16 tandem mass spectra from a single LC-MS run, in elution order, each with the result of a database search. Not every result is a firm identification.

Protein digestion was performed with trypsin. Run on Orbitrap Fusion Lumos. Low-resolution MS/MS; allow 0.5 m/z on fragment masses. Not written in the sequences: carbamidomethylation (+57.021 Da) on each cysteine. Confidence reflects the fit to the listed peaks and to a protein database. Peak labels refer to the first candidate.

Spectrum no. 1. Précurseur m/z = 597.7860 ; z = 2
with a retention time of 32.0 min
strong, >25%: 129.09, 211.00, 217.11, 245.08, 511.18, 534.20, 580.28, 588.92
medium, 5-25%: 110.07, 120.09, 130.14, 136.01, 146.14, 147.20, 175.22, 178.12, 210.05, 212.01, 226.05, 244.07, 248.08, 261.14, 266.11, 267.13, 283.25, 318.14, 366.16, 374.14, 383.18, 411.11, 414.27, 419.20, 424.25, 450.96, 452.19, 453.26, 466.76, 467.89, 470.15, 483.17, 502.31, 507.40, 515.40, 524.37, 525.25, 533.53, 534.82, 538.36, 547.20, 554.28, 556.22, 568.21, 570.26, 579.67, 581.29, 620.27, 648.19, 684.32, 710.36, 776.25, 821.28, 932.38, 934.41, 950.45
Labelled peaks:
y1+: 147.20
y2+: 261.14
y3+: 318.14
y4+: 419.20
y5+: 547.20
y6+: 684.32
y7+: 821.28
y8+: 950.45
b2+: 245.08
b3+: 374.14
b4+: 511.18
b5+: 648.19
b6+: 776.25
b8+: 934.41
y1-H2O+: 129.09
y2-NH3+: 244.07
y8-H2O+: 932.38
a1+: 146.14
a2+: 217.11
a4+: 483.17
a5+: 620.27
p-H2O++: 588.92
imm H: 110.07
imm F: 120.09
Likeliest peptide: [Delta:H(2)C(2)]-FAEHHQTGNK
Chance of being right: 85%
Matched intensity: 46%; Cleavages seen: 8 of 9

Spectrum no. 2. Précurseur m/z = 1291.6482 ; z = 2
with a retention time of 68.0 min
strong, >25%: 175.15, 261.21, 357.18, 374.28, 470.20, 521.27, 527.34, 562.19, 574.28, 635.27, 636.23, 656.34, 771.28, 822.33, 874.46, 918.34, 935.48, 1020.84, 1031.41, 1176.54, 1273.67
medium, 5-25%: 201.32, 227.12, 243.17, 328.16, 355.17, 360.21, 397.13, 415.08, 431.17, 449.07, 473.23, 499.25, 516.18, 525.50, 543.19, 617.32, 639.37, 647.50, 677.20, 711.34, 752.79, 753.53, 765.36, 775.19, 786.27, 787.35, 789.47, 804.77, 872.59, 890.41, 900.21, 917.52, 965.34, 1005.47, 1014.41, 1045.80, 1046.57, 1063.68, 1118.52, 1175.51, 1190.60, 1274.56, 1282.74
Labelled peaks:
y1+: 175.15
y3+: 360.21
y4+: 473.23
y5+: 574.28
y6+: 711.34
y7+: 874.46
y8+: 1005.47
y9+: 1118.52
y10+: 1175.51
y18++: 1020.84
b2+: 227.12
b3+: 328.16
p-H2O++: 1282.74
Likeliest peptide: IITVDGDEIGEHQGLMYHTLGQR
Chance of being right: 50%
Next best: IITVDGDEIGQHQGLMYHTLGQR isolated at M+1, probability 35%
More than one peptide fits the precursor and some of the fragments.

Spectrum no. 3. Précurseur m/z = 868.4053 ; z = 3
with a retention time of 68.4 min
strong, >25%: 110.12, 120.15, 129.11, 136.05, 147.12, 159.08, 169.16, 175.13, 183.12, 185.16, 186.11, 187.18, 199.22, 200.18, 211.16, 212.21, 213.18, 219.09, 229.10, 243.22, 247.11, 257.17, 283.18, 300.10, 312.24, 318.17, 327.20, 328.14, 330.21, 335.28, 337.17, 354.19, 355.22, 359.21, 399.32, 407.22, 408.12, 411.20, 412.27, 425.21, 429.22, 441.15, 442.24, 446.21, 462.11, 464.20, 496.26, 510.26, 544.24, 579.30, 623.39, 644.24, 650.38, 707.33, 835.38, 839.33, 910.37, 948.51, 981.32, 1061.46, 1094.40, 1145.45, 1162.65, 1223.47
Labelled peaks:
y1+: 175.13
y4+: 579.30
y5+: 650.38
y6+: 707.33
b2+: 300.10
b3+: 429.22
b6+: 839.33
imm H: 110.12
imm Y: 136.05
Likeliest peptide: [Delta:H(2)C(2)]-LCEHCLNPACVATCPSGAIYKR
Chance of being right: 40%

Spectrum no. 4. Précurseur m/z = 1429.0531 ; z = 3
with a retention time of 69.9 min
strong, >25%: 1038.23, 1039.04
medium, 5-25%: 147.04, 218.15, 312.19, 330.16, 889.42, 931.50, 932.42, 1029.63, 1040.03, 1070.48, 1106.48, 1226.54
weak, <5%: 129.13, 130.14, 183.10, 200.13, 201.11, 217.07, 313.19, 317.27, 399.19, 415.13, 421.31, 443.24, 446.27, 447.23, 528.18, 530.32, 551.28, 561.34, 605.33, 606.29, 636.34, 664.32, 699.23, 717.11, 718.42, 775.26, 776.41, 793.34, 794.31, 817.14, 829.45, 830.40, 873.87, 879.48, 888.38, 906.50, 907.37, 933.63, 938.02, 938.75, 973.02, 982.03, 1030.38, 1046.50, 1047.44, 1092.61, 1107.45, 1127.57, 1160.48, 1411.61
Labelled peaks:
y1+: 147.04
Likeliest peptide: TDVPQGSAILGAISGAHHVHQMAEHYGVPVILHTDHCAKK isolated at M+3
Chance of being right: 60%
Next best: QALHATMLRLYHPVSGIEMEWHAPIPQDMVDLIDAMR, probability 10%
More than one peptide fits the precursor and some of the fragments.

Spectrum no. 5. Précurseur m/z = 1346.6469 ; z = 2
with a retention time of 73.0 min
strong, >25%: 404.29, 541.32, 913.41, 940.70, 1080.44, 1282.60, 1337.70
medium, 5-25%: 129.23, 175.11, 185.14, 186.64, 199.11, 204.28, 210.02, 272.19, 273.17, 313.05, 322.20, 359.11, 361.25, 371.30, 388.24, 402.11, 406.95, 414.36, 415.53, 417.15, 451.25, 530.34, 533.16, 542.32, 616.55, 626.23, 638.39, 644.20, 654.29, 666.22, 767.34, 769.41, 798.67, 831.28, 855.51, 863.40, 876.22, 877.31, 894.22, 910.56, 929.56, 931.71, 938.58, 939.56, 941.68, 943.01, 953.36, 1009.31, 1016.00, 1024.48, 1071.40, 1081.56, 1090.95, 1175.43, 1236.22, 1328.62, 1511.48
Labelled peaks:
y2+: 204.28
y4+: 404.29
y5+: 541.32
y6+: 654.29
y8+: 913.41
y10+: 1175.43
y17++: 943.01
y18++: 1024.48
b6+: 644.20
b8+: 894.22
y7-H2O+: 767.34
b6-H2O+: 626.23
y5+ 13C: 542.32
Likeliest peptide: ELESGKYSNGDKHAFDQMLHSIGK isolated at M+1
Chance of being right: 90%
Matched intensity: 23%; Cleavages seen: 9 of 23

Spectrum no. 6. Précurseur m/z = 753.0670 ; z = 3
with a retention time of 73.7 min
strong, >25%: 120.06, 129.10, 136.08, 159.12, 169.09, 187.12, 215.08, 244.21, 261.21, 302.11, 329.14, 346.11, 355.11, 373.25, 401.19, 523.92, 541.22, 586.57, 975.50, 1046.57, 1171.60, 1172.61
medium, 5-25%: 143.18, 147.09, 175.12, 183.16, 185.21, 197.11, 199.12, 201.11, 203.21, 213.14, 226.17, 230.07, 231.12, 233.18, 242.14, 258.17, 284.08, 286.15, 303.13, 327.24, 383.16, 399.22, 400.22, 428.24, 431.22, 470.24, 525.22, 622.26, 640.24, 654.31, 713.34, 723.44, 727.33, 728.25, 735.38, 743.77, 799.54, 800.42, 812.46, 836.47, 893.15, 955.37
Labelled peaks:
y1+: 147.09
y3+: 373.25
y6+: 713.34
y7+: 812.46
y8+: 975.50
y10+: 1171.60
y10++: 586.57
y14++: 800.42
y16++: 893.15
b2+: 215.08
b3+: 286.15
b4+: 401.19
y1-H2O+: 129.10
y3-H2O+: 355.11
b2-H2O+: 197.11
b4-H2O+: 383.16
b6-H2O+: 541.22
b7-H2O+: 640.24
b20-H2O++: 1046.57
a2+: 187.12
a3+ or y2-H2O+: 258.17
imm Y: 136.08
y10+ 13C: 1172.61
Likeliest peptide: VDADASVVDNVPVYVALRPEK isolated at M+1
Chance of being right: 98%
Matched intensity: 48%; Cleavages seen: 11 of 20

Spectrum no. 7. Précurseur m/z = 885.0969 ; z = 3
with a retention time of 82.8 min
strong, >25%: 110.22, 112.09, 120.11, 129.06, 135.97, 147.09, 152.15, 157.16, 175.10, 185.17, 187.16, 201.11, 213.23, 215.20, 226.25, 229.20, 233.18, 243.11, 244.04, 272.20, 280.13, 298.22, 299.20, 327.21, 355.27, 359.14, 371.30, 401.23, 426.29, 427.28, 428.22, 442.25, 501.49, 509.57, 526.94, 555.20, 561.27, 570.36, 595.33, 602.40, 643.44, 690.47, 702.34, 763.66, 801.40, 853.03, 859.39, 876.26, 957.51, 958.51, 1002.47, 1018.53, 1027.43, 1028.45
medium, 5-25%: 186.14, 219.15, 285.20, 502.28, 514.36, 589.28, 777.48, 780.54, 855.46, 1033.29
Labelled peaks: none
Likeliest peptide: no confident match

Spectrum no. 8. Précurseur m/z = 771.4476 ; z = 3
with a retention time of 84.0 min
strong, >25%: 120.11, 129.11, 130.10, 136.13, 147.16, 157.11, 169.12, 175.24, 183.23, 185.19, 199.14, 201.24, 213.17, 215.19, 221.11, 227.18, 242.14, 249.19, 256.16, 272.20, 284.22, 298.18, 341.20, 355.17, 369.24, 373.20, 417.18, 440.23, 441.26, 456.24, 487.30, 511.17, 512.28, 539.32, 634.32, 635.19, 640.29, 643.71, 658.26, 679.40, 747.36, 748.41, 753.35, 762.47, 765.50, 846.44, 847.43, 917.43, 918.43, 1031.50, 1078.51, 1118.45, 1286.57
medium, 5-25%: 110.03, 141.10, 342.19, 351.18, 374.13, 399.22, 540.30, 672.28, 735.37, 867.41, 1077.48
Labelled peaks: none
Likeliest peptide: not identified

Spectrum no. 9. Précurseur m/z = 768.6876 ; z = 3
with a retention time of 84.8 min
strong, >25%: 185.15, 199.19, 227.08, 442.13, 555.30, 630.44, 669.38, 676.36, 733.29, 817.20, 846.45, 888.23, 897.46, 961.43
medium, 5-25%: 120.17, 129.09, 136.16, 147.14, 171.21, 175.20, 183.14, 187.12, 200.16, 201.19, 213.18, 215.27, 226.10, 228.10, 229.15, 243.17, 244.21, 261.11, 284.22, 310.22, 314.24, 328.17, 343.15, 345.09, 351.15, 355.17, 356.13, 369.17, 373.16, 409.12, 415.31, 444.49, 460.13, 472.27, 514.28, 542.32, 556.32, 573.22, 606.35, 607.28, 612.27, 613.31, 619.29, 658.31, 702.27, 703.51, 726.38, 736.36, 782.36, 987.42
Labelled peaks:
y1+: 175.20
y5+: 619.29
y6+: 676.36
y7+: 733.29
y8+: 846.45
y9+: 961.43
b2+: 213.18
b3+: 373.16
b4+: 460.13
b5+: 573.22
b6+: 702.27
b7+: 817.20
b8+: 888.23
b9+: 987.42
y6-H2O+: 658.31
b3-H2O+: 355.17
b4-H2O+: 442.13
b5-H2O+: 555.30
a2+: 185.15
a3+: 345.09
b5-H2O+ 13C: 556.32
Likeliest peptide: [Delta:H(2)C(2)]-EGCSLEDAVENIDIGGPTM[Oxidation]VR
Chance of being right: 90%
Matched intensity: 45%; Cleavages seen: 14 of 20

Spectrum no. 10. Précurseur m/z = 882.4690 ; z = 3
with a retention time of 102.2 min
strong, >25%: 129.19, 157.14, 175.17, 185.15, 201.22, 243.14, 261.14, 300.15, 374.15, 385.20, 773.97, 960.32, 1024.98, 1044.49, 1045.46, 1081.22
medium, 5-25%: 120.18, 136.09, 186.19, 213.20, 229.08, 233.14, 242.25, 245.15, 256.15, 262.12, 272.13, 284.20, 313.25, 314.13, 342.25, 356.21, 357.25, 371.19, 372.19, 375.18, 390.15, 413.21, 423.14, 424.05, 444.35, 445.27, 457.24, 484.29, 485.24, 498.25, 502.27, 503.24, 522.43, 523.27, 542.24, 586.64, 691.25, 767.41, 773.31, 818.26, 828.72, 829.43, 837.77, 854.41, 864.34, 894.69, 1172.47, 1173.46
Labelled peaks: none
Likeliest peptide: unassigned

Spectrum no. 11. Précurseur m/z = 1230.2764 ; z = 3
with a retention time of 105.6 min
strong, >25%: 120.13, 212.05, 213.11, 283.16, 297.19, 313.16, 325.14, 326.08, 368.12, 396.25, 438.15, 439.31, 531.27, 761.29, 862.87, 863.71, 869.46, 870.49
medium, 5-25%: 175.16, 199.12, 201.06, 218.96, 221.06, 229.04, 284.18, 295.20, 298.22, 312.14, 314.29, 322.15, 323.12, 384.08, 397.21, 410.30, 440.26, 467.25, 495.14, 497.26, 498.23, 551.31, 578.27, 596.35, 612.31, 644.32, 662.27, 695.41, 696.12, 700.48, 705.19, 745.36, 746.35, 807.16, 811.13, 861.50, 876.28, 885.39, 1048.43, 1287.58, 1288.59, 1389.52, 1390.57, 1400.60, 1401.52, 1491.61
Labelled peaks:
y1+: 175.16
y2+: 322.15
y5+: 662.27
y6+: 761.29
y7+: 876.28
y9+: 1048.43
y12+: 1389.52
y12++: 695.41
y24++: 1288.59
b2+: 218.96
b14+: 1401.52
y5-H2O+: 644.32
b2-H2O+: 201.06
b8-NH3+: 811.13
b5+ or y4-H2O+: 531.27
imm F: 120.13
y12+ 13C: 1390.57
Likeliest peptide: AM[Oxidation]PNTPSLVNAGMTSITPN[Deamidated]ALVTPEDTADVLNIFR isolated at M+1
Chance of being right: 30%
Next best: AM[Oxidation]PNTPSLVN[Deamidated]AGMTSITPNALVTPEDTADVLNIFR isolated at M+1, probability 25%; AM[Oxidation]PN[Deamidated]TPSLVNAGMTSITPNALVTPEDTADVLNIFR isolated at M+1, probability 5%

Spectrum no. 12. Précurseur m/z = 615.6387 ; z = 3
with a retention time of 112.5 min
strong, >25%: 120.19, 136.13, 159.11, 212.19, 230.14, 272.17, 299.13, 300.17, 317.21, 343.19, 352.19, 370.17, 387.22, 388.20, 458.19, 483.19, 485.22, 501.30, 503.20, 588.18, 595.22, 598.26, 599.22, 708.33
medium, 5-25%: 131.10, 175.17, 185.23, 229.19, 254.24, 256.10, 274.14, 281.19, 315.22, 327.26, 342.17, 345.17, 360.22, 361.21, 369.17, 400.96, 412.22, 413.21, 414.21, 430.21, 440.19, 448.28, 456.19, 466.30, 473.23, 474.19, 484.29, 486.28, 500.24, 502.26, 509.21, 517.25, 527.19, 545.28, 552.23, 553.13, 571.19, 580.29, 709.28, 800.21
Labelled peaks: none
Likeliest peptide: no reliable match

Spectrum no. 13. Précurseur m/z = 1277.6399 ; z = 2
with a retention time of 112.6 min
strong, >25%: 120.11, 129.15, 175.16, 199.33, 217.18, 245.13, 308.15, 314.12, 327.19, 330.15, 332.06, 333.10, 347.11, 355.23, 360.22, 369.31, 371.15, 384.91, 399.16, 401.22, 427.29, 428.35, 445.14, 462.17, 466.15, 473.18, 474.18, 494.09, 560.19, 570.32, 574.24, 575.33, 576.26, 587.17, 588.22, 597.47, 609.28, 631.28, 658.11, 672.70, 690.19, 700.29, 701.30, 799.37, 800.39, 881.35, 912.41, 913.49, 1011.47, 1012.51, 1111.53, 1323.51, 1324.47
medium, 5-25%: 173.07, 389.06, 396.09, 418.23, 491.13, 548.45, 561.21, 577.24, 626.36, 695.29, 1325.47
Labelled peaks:
y1+: 175.16
y3+: 360.22
y4+: 473.18
y5+: 587.17
y6+: 700.29
y7+: 799.37
y8+: 912.41
y9+: 1011.47
b2+: 308.15
y5-NH3+: 570.32
y11-H2O++: 597.47
b3-H2O+: 418.23
b6-NH3+: 690.19
y5+ 13C: 588.22
y6+ 13C: 701.30
y7+ 13C: 800.39
y8+ 13C: 913.49
y9+ 13C: 1012.51
Likeliest peptide: FCQGDVEYNDNTVVIVLNLGQR isolated at M+1
Chance of being right: 65%
Next best: FCQ[Deamidated]GDVEYNDNTVVIVLNLGQR, probability 20%
A deamidated peptide is hard to tell from a heavier isotope of the unmodified one.

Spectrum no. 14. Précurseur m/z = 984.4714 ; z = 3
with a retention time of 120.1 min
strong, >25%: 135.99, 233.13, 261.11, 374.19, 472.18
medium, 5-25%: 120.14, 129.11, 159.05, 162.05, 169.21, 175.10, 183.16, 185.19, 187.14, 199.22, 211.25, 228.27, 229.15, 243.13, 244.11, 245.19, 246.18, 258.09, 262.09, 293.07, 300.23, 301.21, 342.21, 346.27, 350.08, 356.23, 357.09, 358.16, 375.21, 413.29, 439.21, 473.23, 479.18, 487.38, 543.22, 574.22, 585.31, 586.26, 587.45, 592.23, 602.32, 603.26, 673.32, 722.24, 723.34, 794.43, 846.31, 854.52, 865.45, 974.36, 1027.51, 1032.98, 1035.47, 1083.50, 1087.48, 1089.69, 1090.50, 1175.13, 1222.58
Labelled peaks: none
Likeliest peptide: unassigned

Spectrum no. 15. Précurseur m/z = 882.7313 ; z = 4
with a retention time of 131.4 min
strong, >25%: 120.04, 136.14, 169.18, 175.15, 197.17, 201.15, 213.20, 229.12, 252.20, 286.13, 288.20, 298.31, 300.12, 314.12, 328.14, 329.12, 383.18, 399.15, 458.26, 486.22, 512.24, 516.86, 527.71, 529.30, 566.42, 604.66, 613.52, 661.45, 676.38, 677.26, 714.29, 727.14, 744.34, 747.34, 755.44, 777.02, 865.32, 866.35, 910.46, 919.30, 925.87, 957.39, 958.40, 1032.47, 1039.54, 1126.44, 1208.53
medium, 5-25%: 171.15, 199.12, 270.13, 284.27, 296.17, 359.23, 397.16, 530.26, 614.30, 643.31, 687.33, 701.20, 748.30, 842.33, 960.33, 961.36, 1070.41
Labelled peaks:
y1+: 175.15
y2+: 288.20
y3++: 201.15
y4+: 458.26
y5+: 529.30
y6+: 676.38
y7+: 747.34
y8+: 910.46
y9+: 1039.54
y10+: 1126.44
y14++: 777.02
y17++: 925.87
y2-H2O+: 270.13
y3-H2O+: 383.18
y5-NH3+: 512.24
imm F: 120.04
imm Y: 136.14
y6+ 13C: 677.26
y7+ 13C: 748.30
Likeliest peptide: FPIAVALGADPATILGAVTPVPDTLSEYAFAGLLR isolated at M+1
Chance of being right: 90%
Matched intensity: 34%; Cleavages seen: 12 of 34

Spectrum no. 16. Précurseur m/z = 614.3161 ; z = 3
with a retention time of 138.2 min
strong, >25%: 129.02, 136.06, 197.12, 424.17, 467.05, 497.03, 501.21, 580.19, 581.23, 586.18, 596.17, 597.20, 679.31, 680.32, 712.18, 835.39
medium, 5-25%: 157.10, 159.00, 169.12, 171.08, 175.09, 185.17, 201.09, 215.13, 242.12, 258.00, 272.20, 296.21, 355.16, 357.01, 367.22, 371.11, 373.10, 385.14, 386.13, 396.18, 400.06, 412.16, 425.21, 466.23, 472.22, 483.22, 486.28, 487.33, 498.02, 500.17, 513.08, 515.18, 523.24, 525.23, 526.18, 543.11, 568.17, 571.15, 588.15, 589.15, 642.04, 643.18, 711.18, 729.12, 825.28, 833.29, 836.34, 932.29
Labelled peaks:
y1+: 175.09
y2+: 272.20
y4+: 515.18
y5+: 586.18
y8++: 472.22
y12++: 679.31
b2+: 185.17
b3+: 242.12
b5+: 483.22
b7+: 711.18
b16++: 833.29
b5-NH3+: 466.23
a2+ or y1-H2O+: 157.10
Likeliest peptide: ALGKLMPGEEEVAENPR isolated at M+1
Chance of being right: 99%
Matched intensity: 19%; Cleavages seen: 9 of 16